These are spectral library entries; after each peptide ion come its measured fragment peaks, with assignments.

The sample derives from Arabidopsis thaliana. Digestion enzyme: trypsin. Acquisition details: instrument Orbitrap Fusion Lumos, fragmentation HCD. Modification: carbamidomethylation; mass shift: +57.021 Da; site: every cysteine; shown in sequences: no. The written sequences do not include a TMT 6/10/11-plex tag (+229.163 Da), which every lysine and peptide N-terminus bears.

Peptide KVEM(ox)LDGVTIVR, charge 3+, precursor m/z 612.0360
136.076 / 1
175.119 / 7 <y1>
178.308 / 2
230.171 / 3 <whole tag>
257.162 / 1 <y2-NH3>
280.221 / 2
294.218 / 2 <b1^2+>
329.755 / 4
343.753 / 2 <b2^2+>
357.069 / 1
376.277 / 2
394.277 / 3
408.274 / 6 <b3^2+>
449.793 / 2
479.330 / 2
481.792 / 1 <b4^2+>
489.361 / 1
492.306 / 2
506.334 / 1
508.812 / 2
548.343 / 1
560.398 / 1
562.023 / 1
563.848 / 7
567.343 / 5
576.027 / 2
584.700 / 2
585.034 / 3
590.368 / 11
590.702 / 100 <precursor-CH4SO^3+>
592.359 / 3
595.848 / 3 <b6^2+>
606.032 / 2 <precursor-H2O^3+>
606.366 / 2 <precursor-NH3^3+>
607.027 / 2
607.362 / 3
624.359 / 2 <b7^2+>
641.893 / 3
644.410 / 9 <y6>
673.892 / 2 <b8^2+>
683.412 / 4
692.416 / 5
715.411 / 3 <b9-H2O^2+>
724.416 / 3 <b9^2+>
740.455 / 1
748.960 / 1
759.436 / 3 <y7>
770.968 / 1
771.954 / 2 <b10-H2O^2+>
798.480 / 1
806.486 / 5
806.986 / 12
838.986 / 3
839.487 / 4
872.520 / 2 <y8>
955.557 / 3 <y9-CH4SO>
1084.600 / 1 <y10-CH4SO>
1183.669 / 1 <y11-CH4SO>
Chance of being right: 99%

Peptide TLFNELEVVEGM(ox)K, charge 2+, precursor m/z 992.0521
148.641 / 5
148.651 / 5
173.150 / 3
175.156 / 3
176.160 / 4
178.314 / 6
230.170 / 38 <whole tag>
260.205 / 3
273.213 / 5
301.244 / 4
303.223 / 4 <a1>
331.218 / 21 <b1>
359.213 / 8
376.276 / 14 <y1>
402.256 / 3
416.308 / 5 <a2>
430.251 / 5
444.303 / 17 <b2>
459.313 / 5 <y2-CH4SO>
489.361 / 11
513.287 / 3
516.335 / 17 <y3-CH4SO>
560.398 / 3
563.376 / 4 <a3>
577.286 / 3
580.333 / 4 <y3>
591.372 / 10 <b3>
614.336 / 4
645.377 / 11 <y4-CH4SO>
705.413 / 9 <b4>
709.376 / 4 <y4>
744.445 / 10 <y5-CH4SO>
790.450 / 3
806.461 / 5 <a5>
834.456 / 15 <b5>
843.515 / 8 <y6-CH4SO>
903.981 / 3
917.515 / 3
938.528 / 4
947.539 / 13 <b6>
951.043 / 4
951.537 / 11
960.048 / 49 <precursor-CH4SO^2+>
960.543 / 100 <precursor-CH4SO^2+ iso1>
972.557 / 6 <y7-CH4SO>
983.532 / 3 <precursor-NH3^2+>
985.032 / 3
1048.588 / 4 <a7>
1076.583 / 20 <b7>
1085.639 / 5 <y8-CH4SO>
1096.571 / 3
1147.650 / 3 <a8>
1175.649 / 16 <b8>
1214.683 / 3 <y9-CH4SO>
1274.717 / 8 <b9>
1306.708 / 13
1328.725 / 5 <y10-CH4SO>
1403.759 / 5 <b10>
1404.764 / 6 <b10 iso1>
1431.684 / 3
1475.785 / 3
1561.826 / 3
1761.958 / 6
1762.948 / 10
Chance of being right: 99%

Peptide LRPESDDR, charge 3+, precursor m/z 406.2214
112.087 / 4 <imm. R-NH3>
115.087 / 2
116.071 / 2
158.093 / 3 <y1-NH3>
169.134 / 9
173.150 / 1
175.119 / 27 <y1>
176.160 / 1
178.314 / 2
188.160 / 2
197.129 / 2
230.170 / 25 <whole tag>
248.181 / 2
266.692 / 1
277.697 / 1
290.146 / 12 <y2>
315.260 / 1 <a1>
317.203 / 4
334.737 / 2
343.255 / 3 <b1>
349.233 / 1
355.747 / 3
356.240 / 10
360.281 / 2
363.229 / 2 <b4^2+>
364.252 / 3
364.753 / 100
374.224 / 7
376.276 / 3
386.260 / 2
386.538 / 2
391.251 / 4
417.266 / 17
428.267 / 2
457.334 / 2
464.259 / 7 <b6^2+>
471.241 / 2
472.345 / 4
482.329 / 9 <b2-NH3>
485.329 / 2
485.780 / 1
488.248 / 3
489.251 / 81
492.205 / 3 <y4>
499.336 / 2
515.351 / 8
521.772 / 2 <b7^2+>
529.813 / 2
530.312 / 5
530.772 / 2
554.347 / 3
554.387 / 2
556.354 / 2
570.372 / 7
571.372 / 14
571.415 / 3
574.380 / 8
586.304 / 2
603.237 / 2 <y5-H2O>
614.418 / 4
621.247 / 1 <y5>
685.371 / 1
718.300 / 4 <y6>
902.488 / 1
Chance of being right: 99%

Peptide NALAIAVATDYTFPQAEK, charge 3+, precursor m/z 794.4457
115.086 / 3
120.081 / 10 <imm. F>
136.076 / 11 <imm. Y>
171.113 / 5 <AV internal>
178.308 / 26
178.318 / 6
198.124 / 4 <PQ-CO internal>
217.082 / 4 <TD internal>
226.119 / 12 <PQ internal>
230.170 / 16 <whole tag>
247.108 / 5
251.103 / 4
254.150 / 4
270.109 / 6
297.156 / 3 <PQA internal>
300.190 / 3
343.705 / 4 <y4-H2O^2+>
356.732 / 23
362.135 / 6 <TDY-H2O internal>
376.276 / 24 <y1>
380.145 / 3 <TDY internal>
392.251 / 37
392.723 / 6 <y5-NH3^2+>
401.237 / 18 <y5^2+>
415.251 / 5 <b2>
441.785 / 13
463.181 / 3
474.773 / 4 <y6^2+>
477.303 / 6
500.340 / 2 <a3>
505.319 / 16 <y2>
516.209 / 3
518.821 / 3
528.334 / 19 <b3>
575.353 / 3
576.355 / 35 <y3>
578.335 / 4
598.372 / 3
599.372 / 58 <b4>
684.459 / 3 <a5>
686.405 / 2 <y4-H2O>
687.387 / 8 <y4-NH3>
704.414 / 13 <y4>
712.456 / 53 <b5>
766.428 / 3
782.491 / 3
783.492 / 80 <b6>
800.464 / 4
801.466 / 100 <y5>
857.475 / 4
881.560 / 2
882.561 / 30 <b7>
948.535 / 16 <y6>
953.598 / 16 <b8>
1049.581 / 8 <y7>
1054.649 / 3 <b9>
1169.671 / 15 <b10>
1212.646 / 4 <y8>
1327.675 / 2 <y9>
1332.727 / 3 <b11>
1415.771 / 3 <b12-H2O>
1416.794 / 2
1430.777 / 2
1957.835 / 7
Chance of being right: 99%

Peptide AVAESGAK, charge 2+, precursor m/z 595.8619
110.071 / 72
173.149 / 5
175.119 / 16
175.157 / 6
178.306 / 16
178.316 / 12
188.160 / 6
223.108 / 5
225.098 / 6
230.171 / 100 <whole tag>
273.213 / 24 <a1>
279.134 / 13
286.152 / 9
287.192 / 5
289.208 / 21
301.208 / 35 <b1>
303.178 / 86
317.203 / 65
344.213 / 6
372.281 / 10 <a2>
376.277 / 21 <y1>
388.240 / 22
400.277 / 23 <b2>
432.267 / 6
447.314 / 6 <y2>
468.267 / 5
471.314 / 16 <b3>
495.239 / 5
504.335 / 10 <y3>
514.756 / 10
519.281 / 18
572.364 / 5 <a4>
576.275 / 10
577.319 / 5
586.859 / 7 <precursor-H2O^2+>
591.368 / 24 <y4>
600.356 / 19 <b4>
602.318 / 5
620.329 / 19
687.389 / 9 <b5>
693.381 / 7
703.366 / 12
720.410 / 13 <y5>
721.377 / 21
739.340 / 18
744.412 / 12 <b6>
748.344 / 5
760.387 / 6
778.401 / 9
791.448 / 34 <y6>
794.428 / 7
804.415 / 15
808.358 / 5
809.348 / 4
815.447 / 6 <b7>
822.425 / 25
826.372 / 43
833.458 / 5
890.515 / 23 <y7>
961.552 / 14
1016.576 / 5
1032.590 / 25
1033.592 / 58
1034.480 / 4
Chance of being right: 99%

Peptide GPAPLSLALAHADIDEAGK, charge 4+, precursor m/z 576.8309
110.071 / 8 <imm. H>
178.309 / 9
209.103 / 6 <AH internal>
217.082 / 3 <DE-CO internal>
217.152 / 3 <y2^2+>
230.170 / 6 <whole tag>
245.077 / 6 <DE internal>
252.671 / 3 <y3^2+>
276.671 / 11
280.166 / 6
287.192 / 3 <b1>
322.188 / 2 <LAH internal>
324.130 / 5 <HAD internal>
367.724 / 7
376.276 / 15 <y1>
376.729 / 5
393.225 / 4 <ALAH internal>
395.168 / 3 <AHAD internal>
424.266 / 7
427.287 / 5 <a3>
432.295 / 4
433.298 / 100 <y2>
455.282 / 51 <b3>
468.790 / 8
504.335 / 34 <y3>
508.252 / 4
525.332 / 3
552.242 / 7
579.289 / 3
592.810 / 4 <y9^2+>
615.371 / 6 <y4-H2O>
623.279 / 5
628.328 / 3 <y10^2+>
629.381 / 8 <b11^2+>
633.378 / 9 <y4>
637.424 / 4 <a5>
664.899 / 9 <b12^2+>
665.415 / 12 <b5>
692.375 / 2
720.388 / 4 <y12^2+>
722.413 / 36 <b13^2+>
734.441 / 17 <b6-H2O>
736.363 / 4
748.405 / 6 <y5>
752.322 / 2
752.451 / 16 <b6>
764.957 / 4
778.955 / 7 <b14^2+>
807.401 / 7
820.447 / 4 <y14^2+>
827.462 / 2 <b15-H2O^2+>
836.468 / 45 <b15^2+>
861.489 / 3 <y6>
865.535 / 5 <b7>
886.991 / 4
892.487 / 3
900.990 / 19 <b16^2+>
936.445 / 3
936.573 / 8 <b8>
976.517 / 5 <y7>
1007.515 / 3
1047.554 / 7 <y8>
1049.657 / 8 <b9>
1120.694 / 17 <b10>
Chance of being right: 99%